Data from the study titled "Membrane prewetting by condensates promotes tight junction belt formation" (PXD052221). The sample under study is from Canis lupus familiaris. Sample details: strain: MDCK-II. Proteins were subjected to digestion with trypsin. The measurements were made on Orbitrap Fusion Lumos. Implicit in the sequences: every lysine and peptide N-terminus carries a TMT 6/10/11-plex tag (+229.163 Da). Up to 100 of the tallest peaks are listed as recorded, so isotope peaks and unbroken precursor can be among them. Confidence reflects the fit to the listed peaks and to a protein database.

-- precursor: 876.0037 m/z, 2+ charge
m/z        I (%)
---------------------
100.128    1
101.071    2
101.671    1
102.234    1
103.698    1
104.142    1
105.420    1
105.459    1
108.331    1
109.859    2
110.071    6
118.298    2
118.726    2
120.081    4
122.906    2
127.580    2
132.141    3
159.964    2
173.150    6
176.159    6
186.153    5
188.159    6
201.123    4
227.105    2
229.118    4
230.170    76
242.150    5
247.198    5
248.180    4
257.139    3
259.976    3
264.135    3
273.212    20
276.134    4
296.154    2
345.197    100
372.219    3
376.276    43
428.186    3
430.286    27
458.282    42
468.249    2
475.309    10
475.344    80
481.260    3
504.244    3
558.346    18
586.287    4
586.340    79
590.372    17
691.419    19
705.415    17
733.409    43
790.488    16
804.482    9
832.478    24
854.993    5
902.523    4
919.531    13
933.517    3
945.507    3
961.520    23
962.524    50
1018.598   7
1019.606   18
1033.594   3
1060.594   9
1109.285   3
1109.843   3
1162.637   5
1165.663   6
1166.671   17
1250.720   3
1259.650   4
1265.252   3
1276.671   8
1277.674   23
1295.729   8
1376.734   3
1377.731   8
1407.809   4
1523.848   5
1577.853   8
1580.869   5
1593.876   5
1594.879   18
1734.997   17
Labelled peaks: 376.28 (y1) | 475.34 (y2) | 590.37 (y3) | 691.42 (y4) | 790.49 (y5) | 919.53 (y6) | 1018.60 (y7) | 1165.66 (y8) | 345.20 (b1) | 458.28 (b2) | 586.34 (b3) | 733.41 (b4) | 832.48 (b5) | 961.52 (b6) | 1060.59 (b7) | 1276.67 (b9) | 430.29 (a2) | 558.35 (a3) | 705.42 (a4) | 804.48 (a5) | 201.12 (int VT) | 229.12 (int VE) | 242.15 (int LQ) | 276.13 (int QF) | 504.24 (int QFVE) | 101.07 (imm(Q)) | 120.08 (imm(F)) | 230.17 (tag ion)
Peptide: DLQFVEVTDVK
Posterior probability: 99%
Monoisotopic mass: 1749.9918 Da; Precursor error: +0.6 ppm; Protein's organism: Canis lupus; Measured neutral mass: 1749.993 Da